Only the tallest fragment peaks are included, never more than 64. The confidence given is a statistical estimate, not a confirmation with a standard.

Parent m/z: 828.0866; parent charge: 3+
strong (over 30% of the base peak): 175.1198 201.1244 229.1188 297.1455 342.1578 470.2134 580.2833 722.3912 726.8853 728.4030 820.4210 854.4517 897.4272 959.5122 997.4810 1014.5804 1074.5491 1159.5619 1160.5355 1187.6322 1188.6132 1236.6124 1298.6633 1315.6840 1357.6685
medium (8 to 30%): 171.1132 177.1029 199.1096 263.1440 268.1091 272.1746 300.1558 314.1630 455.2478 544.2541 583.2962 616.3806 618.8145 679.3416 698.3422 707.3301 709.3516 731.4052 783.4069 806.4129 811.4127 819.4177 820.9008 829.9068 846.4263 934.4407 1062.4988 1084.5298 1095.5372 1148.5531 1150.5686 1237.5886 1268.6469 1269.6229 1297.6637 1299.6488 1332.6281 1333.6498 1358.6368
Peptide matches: {"[+57.0215]-FHILSQAPAQPSPDM[+15.9949]FQLEPR": "unlikely, 25%", "FH[+57.0215]ILSQAPAQPSPDM[+15.9949]FQLEPR": "unlikely, 10%"}
Peaks accounted for (best match): y1 (175.1198) | a1 (177.1029) | y2 (272.1746) | a2 (314.1630) | b2 (342.1578) | b3 (455.2478) | b6 (783.4069) | b7 (854.4517) | y9 (1148.5531) | y11 (1332.6281)

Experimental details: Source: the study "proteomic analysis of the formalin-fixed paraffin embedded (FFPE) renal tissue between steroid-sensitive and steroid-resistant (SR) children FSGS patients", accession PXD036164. Source species: Homo sapiens. Experimental condition: material: kidney biopsy, formalin-fixed paraffin-embedded; clinical group: focal segmental glomerulosclerosis (children). The enzyme used for digestion was trypsin. MS instrument: Q Exactive HF | fragmentation: HCD.